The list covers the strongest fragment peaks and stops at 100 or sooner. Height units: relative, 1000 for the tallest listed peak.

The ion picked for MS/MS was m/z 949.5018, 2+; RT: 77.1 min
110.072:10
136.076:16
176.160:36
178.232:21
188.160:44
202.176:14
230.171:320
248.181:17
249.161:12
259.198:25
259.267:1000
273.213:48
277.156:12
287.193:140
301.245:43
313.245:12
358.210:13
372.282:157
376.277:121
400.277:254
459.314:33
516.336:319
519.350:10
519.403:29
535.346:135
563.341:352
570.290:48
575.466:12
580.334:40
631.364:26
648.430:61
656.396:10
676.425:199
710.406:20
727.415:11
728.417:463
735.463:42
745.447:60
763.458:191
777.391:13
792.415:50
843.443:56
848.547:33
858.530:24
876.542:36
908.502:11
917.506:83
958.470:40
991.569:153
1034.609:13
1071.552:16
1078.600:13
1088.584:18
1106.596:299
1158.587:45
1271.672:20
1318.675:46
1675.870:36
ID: [TMT6plex]-GLYLSIDDPDGM[Oxidation]K[TMT6plex], confident
PTMs: a TMT 6/10/11-plex tag on the N-terminus, oxidation on M12 and a TMT 6/10/11-plex tag on K13 | Calculated monoisotopic mass: 1896.9909 Da | Intensity explained: 73% | Bond coverage: 10 of 12 | Protein match: NAD-dependent malic enzyme 3 (malS, O34389) | Protein positions: 125-137 | Species: Bacillus subtilis | Order not shown by the fragments: P9-D10, G11-M12
Assigned peaks: 136.08 Y immonium, 230.17 whole tag, 249.16 int(LY-28), 259.20 a1, 277.16 int(LY), 287.19 b1, 372.28 a2, 376.28 y1, 400.28 b2, 459.31 y2-64, 516.34 y3-64, 535.35 a3, 563.34 b3, 580.33 y3, 631.36 y4-64, 648.43 a4, 676.43 b4, 728.42 y5-64, 735.46 a5, 745.45 b5-18, 763.46 b5, 792.42 y5, 843.44 y6-64, 848.55 a6, 858.53 b6-18, 876.54 b6, 917.51 precursor-64^2, 958.47 y7-64, 991.57 b7, 1071.55 y8-64, 1078.60 a8, 1088.58 b8-18, 1106.60 b8, 1158.59 y9-64, 1271.67 y10-64, 1318.68 b10

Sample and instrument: Species of origin: Bacillus subtilis PY79. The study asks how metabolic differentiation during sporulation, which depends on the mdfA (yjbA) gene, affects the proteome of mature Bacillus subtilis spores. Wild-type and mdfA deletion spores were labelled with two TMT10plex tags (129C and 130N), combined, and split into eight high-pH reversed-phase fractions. Experimental condition: strain: PY79; material: mature spores; extract: high pH reversed-phase peptide fraction; fraction: 3. The digestion used trypsin. The measurements were made on Orbitrap Fusion.